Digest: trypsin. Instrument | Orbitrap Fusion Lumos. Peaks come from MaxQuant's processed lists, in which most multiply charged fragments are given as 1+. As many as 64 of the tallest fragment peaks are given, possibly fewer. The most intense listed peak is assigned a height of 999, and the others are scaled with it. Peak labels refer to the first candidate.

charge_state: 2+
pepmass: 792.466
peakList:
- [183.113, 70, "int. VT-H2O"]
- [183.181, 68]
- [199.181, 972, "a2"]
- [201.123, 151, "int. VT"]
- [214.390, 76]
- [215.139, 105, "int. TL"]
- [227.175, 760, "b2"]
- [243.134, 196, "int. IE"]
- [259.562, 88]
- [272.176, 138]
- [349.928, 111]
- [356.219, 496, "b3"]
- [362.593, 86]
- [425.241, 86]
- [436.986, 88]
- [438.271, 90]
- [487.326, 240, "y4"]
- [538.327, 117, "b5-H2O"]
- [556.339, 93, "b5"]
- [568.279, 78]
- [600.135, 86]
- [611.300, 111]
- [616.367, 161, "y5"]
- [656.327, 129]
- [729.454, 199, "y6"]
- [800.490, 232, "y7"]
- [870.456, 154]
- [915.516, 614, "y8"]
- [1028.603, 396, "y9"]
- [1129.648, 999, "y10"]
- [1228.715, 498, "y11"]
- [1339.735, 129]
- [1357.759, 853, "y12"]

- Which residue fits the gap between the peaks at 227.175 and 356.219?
  Measured gap 129.044 versus residue mass 129.043: a match to glutamate (E).

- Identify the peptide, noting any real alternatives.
  IIEVTLDALENILK - 0.99

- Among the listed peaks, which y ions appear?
  y4, y5, y6, y7, y8, y9, y10, y11 and y12.

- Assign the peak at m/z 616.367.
  The peak at m/z 616.367 belongs to y5, i.e. the last 5 residues (ENILK), charge 1+.

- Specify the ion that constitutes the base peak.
  It is y10 at m/z 1129.648: the last 10 residues (TLDALENILK), charge 1+.